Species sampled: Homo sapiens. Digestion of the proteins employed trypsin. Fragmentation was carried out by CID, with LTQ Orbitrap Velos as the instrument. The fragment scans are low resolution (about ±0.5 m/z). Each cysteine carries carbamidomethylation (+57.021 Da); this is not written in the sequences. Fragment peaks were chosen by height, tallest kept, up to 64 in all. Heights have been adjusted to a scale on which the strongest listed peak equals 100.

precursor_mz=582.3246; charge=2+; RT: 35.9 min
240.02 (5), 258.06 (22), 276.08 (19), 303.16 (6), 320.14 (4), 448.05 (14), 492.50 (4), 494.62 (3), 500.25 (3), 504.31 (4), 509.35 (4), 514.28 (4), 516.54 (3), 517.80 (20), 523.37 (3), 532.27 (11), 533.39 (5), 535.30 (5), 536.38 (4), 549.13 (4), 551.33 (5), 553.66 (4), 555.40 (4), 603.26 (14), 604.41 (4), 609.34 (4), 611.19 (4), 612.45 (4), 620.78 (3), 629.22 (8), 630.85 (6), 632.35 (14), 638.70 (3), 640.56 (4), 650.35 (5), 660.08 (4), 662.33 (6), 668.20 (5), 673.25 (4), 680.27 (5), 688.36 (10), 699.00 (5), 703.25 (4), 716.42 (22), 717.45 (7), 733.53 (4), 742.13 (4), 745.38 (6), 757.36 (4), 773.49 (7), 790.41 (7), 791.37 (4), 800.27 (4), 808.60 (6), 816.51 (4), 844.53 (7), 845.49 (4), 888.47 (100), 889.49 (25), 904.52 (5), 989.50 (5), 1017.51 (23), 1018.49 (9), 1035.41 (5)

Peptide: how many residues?
The peptide has 10 residues.

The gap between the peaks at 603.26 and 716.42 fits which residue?
The observed gap, 113.16, agrees with the residue mass of leucine or isoleucine (L/I), 113.08.

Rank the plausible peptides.
YRVLAIGDEK
How sure: almost certain, 99%

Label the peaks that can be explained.
276.08: y2 +EK; 448.05: y4 +GD; 632.35: y6 +AI; 745.38: y7 +L; 844.53: y8 +V; 320.14: b2 +YR; 532.27: b4 +VL; 603.26: b5 +A; 716.42: b6 +I; 773.49: b7 +G; 888.47: b8 +D; 1017.51: b9 +E; 258.06: y2-H2O; 303.16: b2-NH3; 514.28: b4-H2O; 504.31: a4; 688.36: a6; 989.50: a9; 533.39: b4 13C; 604.41: b5 13C; 717.45: b6 13C; 845.49: y8 13C; 889.49: b8 13C; 1018.49: b9 13C

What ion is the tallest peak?
The annotation at m/z 888.47 is b8, which stands for the first 8 residues (YRVLAIGD), charge 1+.

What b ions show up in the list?
b2, b4, b5, b6, b7, b8 and b9.

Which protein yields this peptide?
General transcription factor 3C polypeptide 1 (GTF3C1, Q12789), residues 1400 to 1409.

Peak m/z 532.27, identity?
m/z 532.27 represents b4, namely the first 4 residues (YRVL), charge 1+.